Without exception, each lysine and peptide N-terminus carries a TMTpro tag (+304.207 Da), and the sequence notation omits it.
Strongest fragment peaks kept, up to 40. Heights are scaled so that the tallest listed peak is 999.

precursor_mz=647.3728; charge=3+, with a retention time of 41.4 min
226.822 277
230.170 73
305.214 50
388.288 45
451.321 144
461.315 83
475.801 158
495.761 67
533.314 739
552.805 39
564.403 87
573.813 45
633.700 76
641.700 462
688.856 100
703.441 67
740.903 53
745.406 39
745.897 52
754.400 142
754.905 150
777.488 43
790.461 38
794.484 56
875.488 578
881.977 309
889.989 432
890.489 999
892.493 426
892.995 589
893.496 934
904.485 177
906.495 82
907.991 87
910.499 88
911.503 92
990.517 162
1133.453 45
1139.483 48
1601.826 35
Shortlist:
1. RIEGDDRTELK (99%)
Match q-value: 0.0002
What each peak is: 533.31 (y6^2+) | 875.49 (b5) | 641.70 (prec-NH3^3+) | 990.52 (b6) | 475.80 (y5^2+) | 451.32 (y1) | 688.86 (b9^2+) | 564.40 (y2) | 461.32 (b1) | 703.44 (b3) | 495.76 (b6^2+) | 305.21 (tag ion) | 573.81 (b7^2+) | 745.41 (b10^2+)

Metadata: Digestion: trypsin. Instrument used: Orbitrap Fusion Lumos.